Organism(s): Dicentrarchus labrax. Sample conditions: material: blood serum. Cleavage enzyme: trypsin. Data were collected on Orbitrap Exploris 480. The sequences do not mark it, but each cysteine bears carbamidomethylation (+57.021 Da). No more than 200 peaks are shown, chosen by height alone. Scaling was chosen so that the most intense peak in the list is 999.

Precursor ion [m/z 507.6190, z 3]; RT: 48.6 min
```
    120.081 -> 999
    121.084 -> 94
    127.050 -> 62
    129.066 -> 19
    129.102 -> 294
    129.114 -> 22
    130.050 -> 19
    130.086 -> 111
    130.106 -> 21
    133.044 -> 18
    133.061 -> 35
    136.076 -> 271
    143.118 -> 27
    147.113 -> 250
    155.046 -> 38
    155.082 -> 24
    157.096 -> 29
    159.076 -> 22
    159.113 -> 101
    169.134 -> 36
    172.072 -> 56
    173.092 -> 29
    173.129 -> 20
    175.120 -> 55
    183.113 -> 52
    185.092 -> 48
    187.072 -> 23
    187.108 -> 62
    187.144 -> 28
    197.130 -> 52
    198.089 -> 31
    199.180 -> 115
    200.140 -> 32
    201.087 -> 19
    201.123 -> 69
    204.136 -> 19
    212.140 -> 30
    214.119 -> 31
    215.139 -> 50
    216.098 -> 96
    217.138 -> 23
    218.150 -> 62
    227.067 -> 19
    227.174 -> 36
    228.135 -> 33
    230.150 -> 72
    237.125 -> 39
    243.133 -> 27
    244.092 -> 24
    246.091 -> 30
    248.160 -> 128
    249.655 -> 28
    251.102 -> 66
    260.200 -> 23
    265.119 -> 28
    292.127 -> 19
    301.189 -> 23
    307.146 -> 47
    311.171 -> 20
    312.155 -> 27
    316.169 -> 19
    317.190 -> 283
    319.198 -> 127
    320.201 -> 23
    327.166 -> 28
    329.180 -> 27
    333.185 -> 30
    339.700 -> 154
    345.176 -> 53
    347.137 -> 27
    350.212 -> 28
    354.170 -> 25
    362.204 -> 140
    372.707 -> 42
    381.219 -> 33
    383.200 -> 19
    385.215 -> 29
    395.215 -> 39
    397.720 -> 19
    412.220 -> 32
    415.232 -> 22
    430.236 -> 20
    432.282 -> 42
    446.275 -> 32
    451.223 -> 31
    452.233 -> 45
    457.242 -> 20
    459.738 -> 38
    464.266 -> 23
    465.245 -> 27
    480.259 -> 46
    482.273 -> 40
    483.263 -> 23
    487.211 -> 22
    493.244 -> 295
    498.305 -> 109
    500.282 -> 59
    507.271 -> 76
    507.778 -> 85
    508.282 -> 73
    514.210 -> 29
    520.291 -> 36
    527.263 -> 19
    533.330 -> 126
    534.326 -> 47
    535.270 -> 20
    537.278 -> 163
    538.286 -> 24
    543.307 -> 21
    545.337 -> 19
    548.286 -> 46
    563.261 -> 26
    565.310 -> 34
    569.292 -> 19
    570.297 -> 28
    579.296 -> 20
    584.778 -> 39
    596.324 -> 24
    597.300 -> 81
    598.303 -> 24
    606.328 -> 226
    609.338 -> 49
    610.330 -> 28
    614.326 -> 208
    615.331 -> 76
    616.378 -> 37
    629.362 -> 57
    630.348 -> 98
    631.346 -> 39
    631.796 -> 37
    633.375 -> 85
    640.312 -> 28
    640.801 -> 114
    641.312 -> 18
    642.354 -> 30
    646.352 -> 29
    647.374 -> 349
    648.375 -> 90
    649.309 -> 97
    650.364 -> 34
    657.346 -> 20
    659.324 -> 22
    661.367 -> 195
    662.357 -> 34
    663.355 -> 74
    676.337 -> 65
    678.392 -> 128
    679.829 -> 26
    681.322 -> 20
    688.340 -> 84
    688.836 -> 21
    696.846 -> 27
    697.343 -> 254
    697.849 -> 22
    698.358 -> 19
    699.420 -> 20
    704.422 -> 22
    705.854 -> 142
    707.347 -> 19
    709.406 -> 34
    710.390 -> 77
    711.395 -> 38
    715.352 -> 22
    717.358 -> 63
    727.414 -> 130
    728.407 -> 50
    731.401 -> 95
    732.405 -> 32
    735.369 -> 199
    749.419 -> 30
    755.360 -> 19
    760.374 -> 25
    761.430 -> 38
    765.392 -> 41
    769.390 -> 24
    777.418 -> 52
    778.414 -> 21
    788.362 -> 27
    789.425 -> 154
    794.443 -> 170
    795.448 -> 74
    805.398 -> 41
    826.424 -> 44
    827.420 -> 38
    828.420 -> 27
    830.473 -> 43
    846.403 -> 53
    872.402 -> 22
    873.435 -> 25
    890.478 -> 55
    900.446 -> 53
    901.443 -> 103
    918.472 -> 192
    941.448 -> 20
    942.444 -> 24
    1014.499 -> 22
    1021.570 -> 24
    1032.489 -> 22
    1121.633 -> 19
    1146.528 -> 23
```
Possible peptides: {"GNTKVNIFNTLTAK": 0.99}
Formula: C67H113N19O21
Monoisotopic mass: 1519.8358 Da
Precursor error: -0.4 ppm
Bond coverage: 10 of 13
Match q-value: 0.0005
Source protein: Vitellogenin domain-containing protein (apobb.1, A0A8C4GX89)
Species: Dicentrarchus labrax
Neutral mass: 1519.835 Da
Stretches of unproven order: G1-N2, T3-V5
Assignments: y1 = 147.113 | y2 = 218.150 | y3 = 319.198 | y4 = 432.282 | y5 = 533.330 | y6 = 647.374 | y7 = 794.443 | y7^2 = 397.720 | y9 = 1021.570 | b2 = 172.072 | b5 = 500.282 | b6 = 614.326 | b7 = 727.414 | y1-18 = 129.102 | y1-17 = 130.086 | y2-18 = 200.140 | y2-17 = 201.123 | y3-18 = 301.189 | y6-18 = 629.362 | y6-17 = 630.348 | y7-17 = 777.418 | b2-17 = 155.046 | b4-18 = 383.200 | b5-18 = 482.273 | b6-17 = 597.300 | b7-18 = 709.406 | b7-17 = 710.390 | a7 = 699.420 | int. NTL-18 = 311.171 | int. NTL = 329.180 | imm. F = 120.081 | imm. F isotope = 121.084 | y3 isotope = 320.201 | b6-17 isotope = 598.303 | b6 isotope = 615.331 | y6-17 isotope = 631.346 | y6 isotope = 648.375 | b7-17 isotope = 711.395 | y7 isotope = 795.448